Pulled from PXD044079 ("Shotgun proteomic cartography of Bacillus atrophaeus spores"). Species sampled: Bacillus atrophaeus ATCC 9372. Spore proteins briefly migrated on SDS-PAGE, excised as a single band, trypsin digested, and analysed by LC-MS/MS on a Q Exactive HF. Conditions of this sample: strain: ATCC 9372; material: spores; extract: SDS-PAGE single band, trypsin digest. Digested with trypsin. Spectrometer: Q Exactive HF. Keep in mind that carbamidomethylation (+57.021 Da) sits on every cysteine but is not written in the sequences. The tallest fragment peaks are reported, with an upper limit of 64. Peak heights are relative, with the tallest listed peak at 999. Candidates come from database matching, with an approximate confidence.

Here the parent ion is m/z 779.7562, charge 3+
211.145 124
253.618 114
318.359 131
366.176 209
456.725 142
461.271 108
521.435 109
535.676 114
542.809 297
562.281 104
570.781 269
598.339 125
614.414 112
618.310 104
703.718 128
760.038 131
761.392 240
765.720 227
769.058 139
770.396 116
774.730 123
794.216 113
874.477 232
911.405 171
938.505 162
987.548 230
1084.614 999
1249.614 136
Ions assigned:
y4	461.271
y6 +YH	761.392
y7 +L	874.477
y8 +L	987.548
y9 +P	1084.614
y9^2+	542.809
y18^3+	703.718
b3 +IDH	366.176
b8	911.405
b10^2+ +KT	570.781
b11-H2O^2+	618.310
internal LP	211.145
Suggested sequence: IDHSIETDKTLPLLYHTNVK
P(correct): 90%
Competing matches: none close
Mods: none
Elemental formula: C105H169N27O33
Monoisotopic mass: 2336.2376 Da
Mass error: +3.9 ppm
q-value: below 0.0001
Protein: (3R)-hydroxymyristoyl-ACP dehydratase (fabZ, A0ABM5LTM0)
Residues: 76-95
Residues whose order the peaks leave open: I1-D2, S4-D8, K9-T10, Y15-H16, T17-K20